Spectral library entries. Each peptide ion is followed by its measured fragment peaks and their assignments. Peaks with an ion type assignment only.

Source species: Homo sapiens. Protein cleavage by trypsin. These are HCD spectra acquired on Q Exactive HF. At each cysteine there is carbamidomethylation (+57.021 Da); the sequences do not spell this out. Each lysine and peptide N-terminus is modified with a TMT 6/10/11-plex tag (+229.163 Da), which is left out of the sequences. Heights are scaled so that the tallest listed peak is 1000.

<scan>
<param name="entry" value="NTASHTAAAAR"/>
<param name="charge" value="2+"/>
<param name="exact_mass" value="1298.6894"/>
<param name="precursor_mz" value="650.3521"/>
<mz_array>110.071 112.087 158.092 175.119 229.130 230.170 246.156 316.218 317.193 344.213 361.692 388.230 412.216 417.265 421.221 445.261 447.735 456.740 459.267 492.258 516.298 527.778 560.314 585.318 603.330 641.345 697.372 740.388 784.406 855.441 894.466 912.473 956.488 983.507 1054.551</mz_array>
<intensity_array>423 202 263 1000 92 866 137 132 213 305 251 120 580 96 533 294 461 334 221 401 284 164 153 113 622 193 330 158 203 281 99 155 267 142 127</intensity_array>
<ion>"imm(H)" "imm(R-NH3)" "y1-NH3" "y1" "y2-NH3" "tag ion" "y2" "a1" "y3" "b1" "b5-H2O++" "y4" "b6-H2O++" "a2" "b6++" "b2" "b7-H2O++" "b7++" "y5" "b8++" "b3" "b9++" "y6" "b4-H2O" "b4" "parent-H2O++" "y7" "b5" "y8" "y9" "b7-H2O" "b7" "y10" "b8" "b9"</ion>
</scan>
Reliability: very strong